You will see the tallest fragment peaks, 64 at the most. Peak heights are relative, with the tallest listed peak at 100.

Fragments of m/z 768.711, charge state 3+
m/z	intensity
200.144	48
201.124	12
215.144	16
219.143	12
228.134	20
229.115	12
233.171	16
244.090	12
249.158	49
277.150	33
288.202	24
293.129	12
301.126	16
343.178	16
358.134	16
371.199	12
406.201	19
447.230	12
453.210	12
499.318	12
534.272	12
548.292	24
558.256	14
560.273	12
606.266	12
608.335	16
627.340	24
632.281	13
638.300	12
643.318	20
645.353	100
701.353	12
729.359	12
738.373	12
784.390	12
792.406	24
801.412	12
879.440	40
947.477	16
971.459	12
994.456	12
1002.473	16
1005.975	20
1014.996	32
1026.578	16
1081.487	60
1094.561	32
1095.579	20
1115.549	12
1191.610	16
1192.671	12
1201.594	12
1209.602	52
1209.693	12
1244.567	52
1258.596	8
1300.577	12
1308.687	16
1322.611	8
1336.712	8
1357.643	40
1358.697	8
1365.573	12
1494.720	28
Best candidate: YLEQLYHLYSDSFPMELR (high, 90%)
Formula: C107H154N24O31S
Share of listed intensity explained: 36%
Bonds covered: 11 of 17
Measured neutral mass: 2303.111 Da
Annotation: 249.158: a2, 277.150: b2, 288.202: y2, 406.201: b3, 548.292: y4, 627.340: y5-18, 792.406: y6, 879.440: y7, 947.477: b7, 994.456: y8, 1005.975: y16-17^2, 1081.487: y9, 1244.567: y10, 1357.643: y11, 1494.720: y12

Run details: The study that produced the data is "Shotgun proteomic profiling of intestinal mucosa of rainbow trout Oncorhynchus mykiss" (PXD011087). The sample was prepared from Oncorhynchus mykiss. Sample details: material: posterior intestinal mucosa; treatment: mock exposure (sterile tryptic soya broth); time: 3 days post exposure; extract: FASP tryptic digest. The peptides result from digestion with trypsin. For these measurements the instrument was TripleTOF 5600.